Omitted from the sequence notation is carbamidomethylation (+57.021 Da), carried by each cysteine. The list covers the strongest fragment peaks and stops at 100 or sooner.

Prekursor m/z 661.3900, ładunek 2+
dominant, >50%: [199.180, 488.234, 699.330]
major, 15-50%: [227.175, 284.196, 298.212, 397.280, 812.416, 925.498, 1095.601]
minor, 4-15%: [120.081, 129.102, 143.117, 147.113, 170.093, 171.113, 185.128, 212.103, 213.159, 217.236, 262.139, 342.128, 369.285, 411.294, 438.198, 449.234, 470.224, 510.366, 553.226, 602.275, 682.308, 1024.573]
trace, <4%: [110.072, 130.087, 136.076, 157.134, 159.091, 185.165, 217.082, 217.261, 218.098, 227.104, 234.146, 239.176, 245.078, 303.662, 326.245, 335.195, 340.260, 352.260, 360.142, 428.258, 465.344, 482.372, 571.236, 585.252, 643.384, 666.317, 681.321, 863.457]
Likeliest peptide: IIAVLIPNPEDK
How sure: 99%
Modified residues: none | Chemical formula: C61H104N14O18 | Calculated monoisotopic mass: 1320.7653 Da | Precursor mass error: +0.1 ppm | From protein: Peptide deformylase (def, Q8DWC2) | Organism: Streptococcus mutans | Order taken from the database: P9-E10
Explained peaks:
129.102,y(1)-H2O
130.087,y(1)-NH3
143.117,internal-AV-CO
147.113,y(1)
157.134,internal-IA-CO
171.113,internal-AV
185.128,internal-IA
185.165,internal-VL-CO
199.180,a(2)
212.103,internal-PN
213.159,internal-VL
217.082,internal-ED-CO
227.104,internal-PE
227.175,b(2)
245.078,internal-ED
262.139,y(2)
284.196,internal-IAV
298.212,b(3)
326.245,internal-VLI
342.128,internal-PED
369.285,a(4)
397.280,b(4)
438.198,internal-PNPE
470.224,y(4)-H2O
482.372,a(5)
488.234,y(4)
510.366,b(5)
553.226,internal-PNPED
585.252,y(5)-NH3
602.275,y(5)
681.321,y(6)-H2O
682.308,y(6)-NH3
699.330,y(6)
812.416,y(7)
925.498,y(8)
1024.573,y(9)
1095.601,y(10)

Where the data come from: Sample: Streptococcus mutans serotype C. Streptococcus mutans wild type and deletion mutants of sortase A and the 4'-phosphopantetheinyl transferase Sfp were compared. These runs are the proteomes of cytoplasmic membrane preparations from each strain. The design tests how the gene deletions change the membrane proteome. Experimental condition: material: cytoplasmic membrane; medium: Terleckyj defined medium; genotype: wild type. Cleaved with trypsin. The data come from Q Exactive HF.